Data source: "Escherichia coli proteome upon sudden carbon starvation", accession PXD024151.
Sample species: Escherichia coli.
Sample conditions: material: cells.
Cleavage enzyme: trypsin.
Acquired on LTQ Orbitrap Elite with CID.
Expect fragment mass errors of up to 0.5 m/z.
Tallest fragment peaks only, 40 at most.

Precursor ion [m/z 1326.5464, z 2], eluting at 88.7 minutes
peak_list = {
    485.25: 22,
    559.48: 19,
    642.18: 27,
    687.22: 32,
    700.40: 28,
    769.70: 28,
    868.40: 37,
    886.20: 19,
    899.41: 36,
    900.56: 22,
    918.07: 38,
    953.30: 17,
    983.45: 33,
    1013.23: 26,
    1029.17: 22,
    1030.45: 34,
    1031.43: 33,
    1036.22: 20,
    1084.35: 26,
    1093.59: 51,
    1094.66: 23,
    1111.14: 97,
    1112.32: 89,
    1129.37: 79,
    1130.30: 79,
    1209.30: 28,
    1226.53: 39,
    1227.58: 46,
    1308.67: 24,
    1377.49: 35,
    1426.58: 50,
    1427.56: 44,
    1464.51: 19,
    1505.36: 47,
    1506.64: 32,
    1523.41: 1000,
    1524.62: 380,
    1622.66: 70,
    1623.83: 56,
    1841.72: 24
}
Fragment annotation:
  687.22 b(7)
  868.40 y(8)
  899.41 b(9)-H2O
  900.56 b(9)-H2O M+1
  983.45 y(9)
  1013.23 b(10)-NH3
  1030.45 b(10)
  1111.14 b(11)-H2O
  1129.37 b(11)
  1506.64 y(14)-NH3
  1523.41 y(14)
  1622.66 y(15)
  1623.83 y(15) M+1
  1841.72 b(18)
Interpretation: DGAEDAQDDLVPSIQDDGC[+57.0215]ESGAC[+57.0215]K (0.90)
Modified residues: carbamidomethylation on C19 and carbamidomethylation on C24
Elemental formula: C103H162N30O48S2
Monoisotopic mass: 2651.0599 Da
Protein match: Ribonucleoside-diphosphate reductase 1 subunit alpha (nrdA, P00452)
Stretches of unproven order: D1-Q7, D8-L10, P12-D16, C19-K25